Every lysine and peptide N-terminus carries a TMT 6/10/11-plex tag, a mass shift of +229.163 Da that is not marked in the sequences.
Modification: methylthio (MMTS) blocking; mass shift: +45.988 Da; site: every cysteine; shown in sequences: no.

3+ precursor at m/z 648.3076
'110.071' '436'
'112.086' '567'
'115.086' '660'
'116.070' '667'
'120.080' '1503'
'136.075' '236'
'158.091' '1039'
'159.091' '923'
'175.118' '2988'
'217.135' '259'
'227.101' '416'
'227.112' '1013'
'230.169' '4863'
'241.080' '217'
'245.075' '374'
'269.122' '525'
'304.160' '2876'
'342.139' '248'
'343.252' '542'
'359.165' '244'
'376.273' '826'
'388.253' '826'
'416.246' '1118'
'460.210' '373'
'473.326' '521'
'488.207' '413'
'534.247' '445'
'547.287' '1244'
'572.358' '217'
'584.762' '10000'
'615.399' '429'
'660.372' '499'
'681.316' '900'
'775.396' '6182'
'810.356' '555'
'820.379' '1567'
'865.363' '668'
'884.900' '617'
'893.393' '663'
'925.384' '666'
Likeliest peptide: WMIDSRDEFTEER
Confidence: 0.99
PTMs: only the fixed ones
Backbone bonds with an ion: 10 of 12
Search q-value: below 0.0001
Order not shown by the fragments: S5-R6, T10-E11
What each peak is:
| m/z | ion |
|---|---|
| 112.09 | R-17 immonium |
| 120.08 | F immonium |
| 158.09 | y1-17 |
| 159.09 | W immonium |
| 175.12 | y1 |
| 230.17 | cleaved tag |
| 245.08 | internal DE |
| 304.16 | y2 |
| 359.17 | internal DSR |
| 388.25 | a1 |
| 416.25 | b1 |
| 488.21 | internal SRDE |
| 534.25 | y4 |
| 547.29 | b2 |
| 584.76 | y9^2 |
| 660.37 | b3 |
| 681.32 | y5 |
| 775.40 | b4 |
| 810.36 | y6 |
| 820.38 | b11^2 |
| 884.90 | b12^2 |
| 925.38 | y7 |

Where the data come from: Species in the dataset: Mus musculus and Rattus norvegicus. The study asks how soluble guanylyl cyclase (GC1) alpha subunit transfers nitrosothiols to other proteins (transnitrosation) under oxidative stress, including to oxidized thioredoxin 1 and RhoA. Cysteine S-nitrosation targets were identified by TMT-labelled quantitative proteomics with biotin-switch enrichment of modified peptides. For digestion, trypsin was used. Data acquired on Q Exactive HF.